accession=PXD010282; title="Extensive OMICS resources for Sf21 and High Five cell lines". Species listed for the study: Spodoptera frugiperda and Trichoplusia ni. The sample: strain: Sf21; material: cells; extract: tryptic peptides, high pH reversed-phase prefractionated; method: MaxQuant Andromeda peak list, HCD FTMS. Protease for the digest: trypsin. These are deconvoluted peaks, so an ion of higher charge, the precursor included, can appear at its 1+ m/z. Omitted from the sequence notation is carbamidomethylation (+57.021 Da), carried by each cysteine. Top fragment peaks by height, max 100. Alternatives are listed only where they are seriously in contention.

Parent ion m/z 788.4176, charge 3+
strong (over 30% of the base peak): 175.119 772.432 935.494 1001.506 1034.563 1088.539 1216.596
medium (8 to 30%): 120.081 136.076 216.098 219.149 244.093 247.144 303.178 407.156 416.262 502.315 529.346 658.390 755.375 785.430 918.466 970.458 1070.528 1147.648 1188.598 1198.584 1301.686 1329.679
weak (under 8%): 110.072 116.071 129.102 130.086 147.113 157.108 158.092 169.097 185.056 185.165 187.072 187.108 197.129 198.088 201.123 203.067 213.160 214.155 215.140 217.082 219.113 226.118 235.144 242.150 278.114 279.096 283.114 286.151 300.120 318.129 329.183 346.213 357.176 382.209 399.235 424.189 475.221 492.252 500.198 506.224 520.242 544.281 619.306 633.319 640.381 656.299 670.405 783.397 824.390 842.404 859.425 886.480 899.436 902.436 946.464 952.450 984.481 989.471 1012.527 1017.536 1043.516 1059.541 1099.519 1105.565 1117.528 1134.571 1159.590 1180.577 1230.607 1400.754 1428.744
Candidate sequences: {"VFVRPADTDSQLVYNEILQR": "near certain, 99%"}
Calculated mass: 2362.2281 Da | Error: +1.2 ppm | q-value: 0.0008 | Observed mass: 2362.231 Da
Peak identities: 935.494 (y7), 1034.563 (y8), 1216.596 (b11), 1001.506 (b9), 772.432 (y6), 175.119 (y1), 1088.539 (b10), 219.149 (a2), 120.081 (immonium F), 136.076 (immonium Y), 1329.679 (b12), 785.430 (b7), 416.262 (y3), 247.144 (b2), 1070.528 (b10-H2O), 529.346 (y4), 1147.648 (y9), 1198.584 (b11-H2O), 303.178 (y2), 658.390 (y5), 502.315 (b4), 1188.598 (a11), 216.098 (internal SQ), 1301.686 (a12), 918.466 (y7-NH3), 407.156 (internal YNE), 244.093 (internal NE), 278.114 (internal YN), 886.480 (b8), 185.165 (internal LV-CO), 286.151 (y2-NH3), 357.176 (internal NEI), 1400.754 (a13), 1428.744 (b13), 1017.536 (y8-NH3), 242.150 (internal QL), 399.235 (y3-NH3), 670.405 (b6), 158.092 (y1-NH3), 213.160 (internal LV), 217.082 (internal DT), 203.067 (internal DS), 520.242 (internal YNEI), 500.198 (internal PADTD), 169.097 (internal PA), 984.481 (b9-NH3), 214.155 (internal QL-CO), 198.088 (internal SQ-H2O), 640.381 (y5-H2O), 506.224 (internal VYNE), 187.072 (internal AD), 346.213 (b3), 329.183 (internal SQL), 157.108 (y1-H2O), 185.056 (internal DS-H2O), 492.252 (b9-H2O^2)